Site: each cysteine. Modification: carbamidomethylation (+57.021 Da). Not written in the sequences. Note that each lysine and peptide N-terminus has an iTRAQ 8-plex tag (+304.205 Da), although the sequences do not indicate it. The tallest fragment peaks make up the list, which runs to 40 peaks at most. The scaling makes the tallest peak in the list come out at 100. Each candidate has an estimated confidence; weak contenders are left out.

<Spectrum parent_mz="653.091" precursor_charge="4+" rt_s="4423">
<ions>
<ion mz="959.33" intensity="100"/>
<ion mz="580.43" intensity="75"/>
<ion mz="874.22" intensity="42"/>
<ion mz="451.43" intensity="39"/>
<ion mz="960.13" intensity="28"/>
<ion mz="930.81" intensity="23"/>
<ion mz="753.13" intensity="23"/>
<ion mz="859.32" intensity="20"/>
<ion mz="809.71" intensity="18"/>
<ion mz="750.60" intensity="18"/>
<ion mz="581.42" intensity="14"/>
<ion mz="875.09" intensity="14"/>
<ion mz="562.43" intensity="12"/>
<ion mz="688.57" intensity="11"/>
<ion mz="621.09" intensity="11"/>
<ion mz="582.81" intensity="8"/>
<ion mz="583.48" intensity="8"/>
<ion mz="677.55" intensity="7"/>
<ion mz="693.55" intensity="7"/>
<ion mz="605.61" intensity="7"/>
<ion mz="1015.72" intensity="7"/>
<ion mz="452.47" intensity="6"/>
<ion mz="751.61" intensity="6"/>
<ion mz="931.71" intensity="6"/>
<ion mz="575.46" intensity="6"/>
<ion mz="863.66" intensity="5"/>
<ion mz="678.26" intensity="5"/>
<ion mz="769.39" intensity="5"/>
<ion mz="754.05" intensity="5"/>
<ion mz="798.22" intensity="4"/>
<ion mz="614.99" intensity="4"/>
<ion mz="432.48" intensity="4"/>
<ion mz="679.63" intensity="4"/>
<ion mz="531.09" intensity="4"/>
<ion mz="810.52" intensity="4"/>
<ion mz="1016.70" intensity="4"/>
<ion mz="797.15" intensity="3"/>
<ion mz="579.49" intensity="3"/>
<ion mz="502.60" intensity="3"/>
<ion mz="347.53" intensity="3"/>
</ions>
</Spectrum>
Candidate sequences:
* M[+15.9949]YDYHVLDM[+15.9949]IELGIEK - 0.99
Mods: oxidation on M1 and oxidation on M9
Elemental formula: C103[13C]14H185N25[15N]2O35S2
Bond coverage: 9 of 15
Measured neutral mass: 2608.335 Da
Peak annotations: 959.33 [b13^2] | 580.43 [y2] | 874.22 [b11^2] | 451.43 [y1] | 930.81 [b12^2] | 753.13 [b9^2] | 859.32 [y12^2] | 809.71 [b10^2] | 750.60 [y4] | 581.42 [y2 M+1] | 562.43 [y2-H2O] | 693.55 [y3] | 1015.72 [b14^2] | 751.61 [y4 M+1] | 863.66 [y5] | 432.48 [y5^2] | 679.63 [b8^2]

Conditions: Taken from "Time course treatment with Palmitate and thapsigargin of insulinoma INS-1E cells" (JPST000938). Sample species: Rattus rattus. Experimental condition: material: INS-1E insulinoma cells; strain: INS-1E. Proteins were proteolysed with trypsin. Fragmentation by CID; spectra measured on LTQ Orbitrap Velos. Low-resolution MS/MS; allow 0.5 m/z on fragment masses.